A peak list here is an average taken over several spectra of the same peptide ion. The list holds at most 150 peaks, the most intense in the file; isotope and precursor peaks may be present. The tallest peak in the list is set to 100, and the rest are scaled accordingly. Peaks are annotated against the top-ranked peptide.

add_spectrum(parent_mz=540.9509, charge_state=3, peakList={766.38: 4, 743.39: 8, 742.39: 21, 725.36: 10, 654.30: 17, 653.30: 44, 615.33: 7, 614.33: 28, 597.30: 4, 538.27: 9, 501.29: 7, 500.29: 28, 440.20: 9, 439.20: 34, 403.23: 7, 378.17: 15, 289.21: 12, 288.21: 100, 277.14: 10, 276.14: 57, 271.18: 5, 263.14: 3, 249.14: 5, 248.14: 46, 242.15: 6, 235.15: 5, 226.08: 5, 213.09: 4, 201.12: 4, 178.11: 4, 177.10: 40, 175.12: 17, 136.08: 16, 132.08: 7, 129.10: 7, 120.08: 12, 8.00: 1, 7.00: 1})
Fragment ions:
175.12 → y1
288.21 → y2
403.23 → y3
500.29 → y4
614.33 → y5
742.39 → y6
276.14 → b2
439.20 → b3
538.27 → b4
653.30 → b5
766.38 → b6
271.18 → y2-NH3
597.30 → y5-NH3
725.36 → y6-NH3
177.10 → a1
248.14 → a2
213.09 → int. PD
235.15 → int. YV-CO
242.15 → int. LQ
263.14 → int. YV
378.17 → int. YVD
120.08 → imm. F
136.08 → imm. Y
178.11 → a1 iso1
249.14 → a2 iso1
277.14 → b2 iso1
289.21 → y2 iso1
440.20 → b3 iso1
501.29 → y4 iso1
615.33 → y5 iso1
654.30 → b5 iso1
743.39 → y6 iso1
Hits: {"[Carbamidomethyl]-FAYVDILQNPDIR": 0.99}
Mods: carbamidomethylation on the N-terminus
Explained intensity: 96%
Cleavages seen: 11 of 12
Stretches of unproven order: F1-A2

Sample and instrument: Species sampled: Escherichia coli. Frag. method: HCD.